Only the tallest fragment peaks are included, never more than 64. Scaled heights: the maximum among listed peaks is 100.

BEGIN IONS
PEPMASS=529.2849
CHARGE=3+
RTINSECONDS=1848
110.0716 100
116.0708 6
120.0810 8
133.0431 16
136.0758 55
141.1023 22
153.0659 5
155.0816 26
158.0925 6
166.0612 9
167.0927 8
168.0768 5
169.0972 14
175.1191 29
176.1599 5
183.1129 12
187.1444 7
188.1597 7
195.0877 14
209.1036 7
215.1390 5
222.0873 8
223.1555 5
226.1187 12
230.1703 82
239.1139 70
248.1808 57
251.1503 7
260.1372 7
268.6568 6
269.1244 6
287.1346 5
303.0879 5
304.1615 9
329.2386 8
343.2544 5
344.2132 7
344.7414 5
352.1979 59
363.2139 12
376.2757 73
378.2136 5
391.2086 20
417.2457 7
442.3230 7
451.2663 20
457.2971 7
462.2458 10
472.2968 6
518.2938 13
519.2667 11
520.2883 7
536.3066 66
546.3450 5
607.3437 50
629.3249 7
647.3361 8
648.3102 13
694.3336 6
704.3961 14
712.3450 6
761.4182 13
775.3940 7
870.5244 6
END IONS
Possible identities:
#1 THIVC[Carbamidomethyl]TLGPAC[Carbamidomethyl]K[TMT6plex] | firm
Chemical formula: C65[13C]4H117N18[15N]O19S2; Calculated mass: 1584.8319 Da; Error: +0.6 ppm; Bond coverage: 9 of 11; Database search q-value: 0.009; Protein match: Pyruvate kinase (PF3D7_0626800, C6KTA4); Residues: 39-50; Organism: Plasmodium falciparum; Neutral mass: 1584.833 Da
Assignments:
110.0716 immonium H
133.0431 immonium C(cam)
141.1023 int. PA-CO
155.0816 int. GP
169.0972 int. PA
187.1444 int. TL-CO
215.1390 int. TL
223.1555 int. HI-CO
226.1187 int. GPA
230.1703 cleaved tag
239.1139 b2
251.1503 int. HI
268.6568 y2^2
352.1979 b3
376.2757 y1
451.2663 b4
518.2938 y2-H2O
536.3066 y2
607.3437 y3
694.3336 b6-H2O
704.3961 y4
712.3450 b6
761.4182 y5

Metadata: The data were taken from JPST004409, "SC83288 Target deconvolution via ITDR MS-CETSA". Sample species: Plasmodium falciparum. Conditions of this sample: run type: fraction series; material: live cells; treatment: SC83288 dose series and vehicle (DMSO); thermal challenge temperature: 37 °C; TMT channels: 10-point SC83288 concentration range and DMSO; fraction: 8. Protease: trypsin. For these measurements the instrument was Q Exactive and fragmentation was done by HCD.